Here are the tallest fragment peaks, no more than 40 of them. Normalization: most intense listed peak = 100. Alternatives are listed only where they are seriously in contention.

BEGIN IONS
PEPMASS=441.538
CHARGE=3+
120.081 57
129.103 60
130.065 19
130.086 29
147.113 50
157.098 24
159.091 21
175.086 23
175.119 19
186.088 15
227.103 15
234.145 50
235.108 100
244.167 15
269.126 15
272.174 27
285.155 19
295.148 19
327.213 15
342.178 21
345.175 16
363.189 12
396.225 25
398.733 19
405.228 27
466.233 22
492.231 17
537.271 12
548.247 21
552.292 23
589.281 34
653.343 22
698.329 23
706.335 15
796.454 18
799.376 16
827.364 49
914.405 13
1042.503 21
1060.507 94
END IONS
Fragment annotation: y1 = 147.11; y2 = 234.15; y3 = 363.19; y4 = 492.23; y5 = 589.28; y5²⁺ = 295.15; y7²⁺ = 466.23; y8 = 1060.51; b4 = 548.25; y1-H2O = 129.10; y1-NH3 = 130.09; y3-H2O = 345.18; y8-H2O = 1042.50; a2 = 235.11; int PE = 227.10; immonium F = 120.08; immonium W = 159.09
Best match: DFERWPEESK
Match probability: 99%
Alternatives: -
PTMs: none; Monoisotopic mass: 1321.5939 Da; Cleavages seen: 8 of 9; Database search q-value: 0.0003; Protein: 1-phosphatidylinositol 4,5-bisphosphate phosphodiesterase gamma (LOC113505041, A0A7E5WSW5); Protein positions: 87-96; Organism: Trichoplusia ni; Measured neutral mass: 1321.592 Da; Order not shown by the fragments: D1-F2

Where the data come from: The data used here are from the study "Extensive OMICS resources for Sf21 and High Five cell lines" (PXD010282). Species in the dataset: Spodoptera frugiperda and Trichoplusia ni. The enzyme used for digestion was trypsin. Fragments with a clear isotope pattern were recalculated as singly charged ions.